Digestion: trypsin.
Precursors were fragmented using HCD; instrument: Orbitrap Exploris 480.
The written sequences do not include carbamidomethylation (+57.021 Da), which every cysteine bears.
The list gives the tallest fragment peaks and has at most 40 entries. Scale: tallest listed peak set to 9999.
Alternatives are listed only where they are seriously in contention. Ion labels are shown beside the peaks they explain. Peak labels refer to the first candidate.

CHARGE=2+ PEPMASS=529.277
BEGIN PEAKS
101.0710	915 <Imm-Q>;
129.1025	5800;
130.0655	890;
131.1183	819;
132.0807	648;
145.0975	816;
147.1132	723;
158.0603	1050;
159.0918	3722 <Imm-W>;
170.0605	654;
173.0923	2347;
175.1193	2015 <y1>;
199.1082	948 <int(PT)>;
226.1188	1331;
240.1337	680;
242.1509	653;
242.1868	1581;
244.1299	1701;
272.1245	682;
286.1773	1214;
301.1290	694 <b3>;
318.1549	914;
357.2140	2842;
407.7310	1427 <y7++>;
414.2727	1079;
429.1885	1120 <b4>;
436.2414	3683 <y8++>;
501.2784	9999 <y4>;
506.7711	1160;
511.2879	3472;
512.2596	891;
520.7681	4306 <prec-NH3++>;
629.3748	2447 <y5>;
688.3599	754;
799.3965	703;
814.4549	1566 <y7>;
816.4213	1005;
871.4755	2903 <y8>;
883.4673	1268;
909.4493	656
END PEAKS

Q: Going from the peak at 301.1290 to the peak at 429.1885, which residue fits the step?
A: The step is 128.0595; glutamine (Q) has residue mass 128.0586 and matches it.

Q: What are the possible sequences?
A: WGGQKPTQR - 99%

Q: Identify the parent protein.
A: Aldo-keto oxidoreductase (RL2280, Q1MGZ5, Rhizobium johnstonii), residues 87 to 95 (other genes whose proteins hold it: 16).

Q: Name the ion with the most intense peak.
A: Ion: y4. m/z: 501.2784. Corresponds to the last 4 residues (PTQR), charge 1+.